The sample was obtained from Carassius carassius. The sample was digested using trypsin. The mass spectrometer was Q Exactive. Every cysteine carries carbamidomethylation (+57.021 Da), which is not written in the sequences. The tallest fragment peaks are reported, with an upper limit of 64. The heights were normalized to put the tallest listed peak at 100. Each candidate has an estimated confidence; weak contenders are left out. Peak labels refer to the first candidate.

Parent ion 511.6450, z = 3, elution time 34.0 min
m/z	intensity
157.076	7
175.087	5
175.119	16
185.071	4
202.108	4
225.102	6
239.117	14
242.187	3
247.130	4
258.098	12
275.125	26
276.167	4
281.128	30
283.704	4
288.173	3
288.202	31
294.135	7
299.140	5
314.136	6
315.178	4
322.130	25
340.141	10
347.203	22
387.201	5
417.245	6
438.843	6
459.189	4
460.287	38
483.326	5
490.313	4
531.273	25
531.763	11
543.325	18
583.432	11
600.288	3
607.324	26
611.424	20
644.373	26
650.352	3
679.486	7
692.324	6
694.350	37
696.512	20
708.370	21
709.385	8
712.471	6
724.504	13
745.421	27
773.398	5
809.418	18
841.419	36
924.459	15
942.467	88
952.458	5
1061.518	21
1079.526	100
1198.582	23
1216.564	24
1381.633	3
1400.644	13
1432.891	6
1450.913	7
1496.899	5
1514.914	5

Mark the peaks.
y1 = 175.12 | y2 = 276.17 | y3 = 347.20 | y4 = 460.29 | y5 = 607.32 | y6 = 708.37 | y7 = 809.42 | b2 = 242.19 | b6 = 611.42 | b7 = 724.50 | y5-CH4SO = 543.33 | y6-CH4SO = 644.37 | y7-CH4SO = 745.42 | a6 = 583.43 | a7 = 696.51 | prec-CH4SO 3+ = 490.31

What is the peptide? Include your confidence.
1. KLKGAILTTM[Oxidation]LATR - very strong

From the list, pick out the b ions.
b2, b6 and b7.

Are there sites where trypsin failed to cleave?
The count is 2, after K1 and K3.